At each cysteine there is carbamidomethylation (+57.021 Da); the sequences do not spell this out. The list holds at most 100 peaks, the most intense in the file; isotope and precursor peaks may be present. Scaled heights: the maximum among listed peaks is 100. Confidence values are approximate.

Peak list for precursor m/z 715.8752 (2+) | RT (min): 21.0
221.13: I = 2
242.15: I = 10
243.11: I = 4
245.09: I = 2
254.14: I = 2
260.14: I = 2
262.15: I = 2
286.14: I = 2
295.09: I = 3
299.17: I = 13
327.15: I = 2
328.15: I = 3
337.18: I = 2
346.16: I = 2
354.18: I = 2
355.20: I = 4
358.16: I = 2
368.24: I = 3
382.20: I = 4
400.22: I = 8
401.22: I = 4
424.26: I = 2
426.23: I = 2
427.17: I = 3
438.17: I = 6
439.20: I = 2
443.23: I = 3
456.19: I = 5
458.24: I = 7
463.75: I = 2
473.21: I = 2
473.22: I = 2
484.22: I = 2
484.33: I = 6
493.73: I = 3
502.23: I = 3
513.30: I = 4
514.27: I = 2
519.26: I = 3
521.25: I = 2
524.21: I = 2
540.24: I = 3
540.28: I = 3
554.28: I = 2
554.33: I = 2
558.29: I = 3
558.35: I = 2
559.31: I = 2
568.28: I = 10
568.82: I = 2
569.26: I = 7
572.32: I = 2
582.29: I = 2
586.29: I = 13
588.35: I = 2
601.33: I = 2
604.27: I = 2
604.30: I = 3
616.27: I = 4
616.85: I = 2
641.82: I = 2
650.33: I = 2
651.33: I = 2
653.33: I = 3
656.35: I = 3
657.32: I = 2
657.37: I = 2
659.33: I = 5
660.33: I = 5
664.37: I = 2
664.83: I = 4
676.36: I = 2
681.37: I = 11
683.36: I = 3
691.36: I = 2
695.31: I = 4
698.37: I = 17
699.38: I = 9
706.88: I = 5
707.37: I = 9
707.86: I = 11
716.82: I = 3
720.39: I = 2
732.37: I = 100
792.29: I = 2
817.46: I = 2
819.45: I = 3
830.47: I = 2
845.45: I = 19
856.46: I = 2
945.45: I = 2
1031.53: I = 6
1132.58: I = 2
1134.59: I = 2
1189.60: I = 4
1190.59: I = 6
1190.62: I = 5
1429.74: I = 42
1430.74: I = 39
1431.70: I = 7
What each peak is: 262.15: y2; 732.37: y6; 845.45: y7; 1031.53: y8; 1132.58: y9; 1189.60: y10; 659.33: y11++; 242.15: b2; 299.17: b3; 400.22: b4; 586.29: b5; 699.38: b6; 650.33: y11-H2O++; 382.20: b4-H2O; 568.28: b5-H2O; 569.26: b5-NH3; 681.37: b6-H2O; 706.88: parent-H2O++; 707.37: parent-NH3++; 1430.74: parent; 458.24: int(GTWL); 401.22: b4 isotope
First choice: IQGTWLPMEISR
How sure: secure, 99%
Mods: none | Molecular formula: C64H103N17O18S | Theoretical neutral mass: 1429.7388 Da | Precursor mass error: -2.0 ppm | Share of listed intensity explained: 51% | Bonds covered: 7 of 11 | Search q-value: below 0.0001 | Protein's organism: Saccharomyces cerevisiae | Neutral mass: 1429.736 Da

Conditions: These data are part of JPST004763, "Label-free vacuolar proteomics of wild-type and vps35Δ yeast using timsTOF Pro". The sample was obtained from Saccharomyces cerevisiae. Conditions of this sample: strain: BY4741; material: isolated vacuoles; genotype: vps35 deletion; time: stationary phase. Proteolysis was carried out with trypsin. Tandem mass spectra were obtained on timsTOF Pro.